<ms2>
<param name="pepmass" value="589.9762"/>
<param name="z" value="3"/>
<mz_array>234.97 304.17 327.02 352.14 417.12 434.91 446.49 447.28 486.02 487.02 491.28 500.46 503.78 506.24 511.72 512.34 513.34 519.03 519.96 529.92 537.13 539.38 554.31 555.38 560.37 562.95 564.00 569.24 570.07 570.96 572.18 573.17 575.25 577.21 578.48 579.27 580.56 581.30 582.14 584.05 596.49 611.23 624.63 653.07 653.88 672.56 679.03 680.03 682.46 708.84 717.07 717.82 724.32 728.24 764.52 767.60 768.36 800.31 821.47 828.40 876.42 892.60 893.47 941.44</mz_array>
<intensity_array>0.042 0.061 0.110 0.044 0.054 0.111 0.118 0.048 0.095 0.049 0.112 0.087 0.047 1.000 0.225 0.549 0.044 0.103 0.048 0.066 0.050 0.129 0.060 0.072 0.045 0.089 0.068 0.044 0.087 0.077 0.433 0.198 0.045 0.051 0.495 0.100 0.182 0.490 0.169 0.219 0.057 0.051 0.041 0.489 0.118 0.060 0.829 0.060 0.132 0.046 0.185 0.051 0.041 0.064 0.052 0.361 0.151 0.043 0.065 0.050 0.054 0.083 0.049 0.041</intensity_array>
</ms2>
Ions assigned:
y(2)+	304.17
y(4)+	512.34
y(5)+	611.23
y(6)+	724.32
y(8)+	892.60
y(10)++	539.38
y(11)++	596.49
y(12)++	653.07
y(13)++	717.07
y(14)++	767.60
b(2)+	234.97
b(5)+	577.21
b(8)+	876.42
b(5)-NH3+	560.37
parent-H2O+++	584.05
y(4)+ isotope	513.34
y(8)+ isotope	893.47
Top hit: YATQLNGQPALVAHER
Match confidence: 0.99
Runners-up: none in contention
Chemical formula: C77H122N24O24
Monoisotopic mass: 1766.9064 Da
Error: +0.2 ppm
Share of listed intensity explained: 27%
Backbone bonds with an ion: 10 of 15
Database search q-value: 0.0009
Order not shown by the fragments: Y1-A2, G7-Q8, P9-A10, A13-H14, E15-R16

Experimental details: Sample origin: Chlamydomonas reinhardtii. Sample details: run type: fraction series; strain: UTEX 2337 (cell wall-less); material: whole cells; extract: nuclear extract (CelLytic PN kit); method: size exclusion fractionation (BioSep-SEC-s4000), Orbitrap Fusion; fraction: 14. The peptides result from digestion with trypsin. Expect fragment mass errors of up to 0.5 m/z.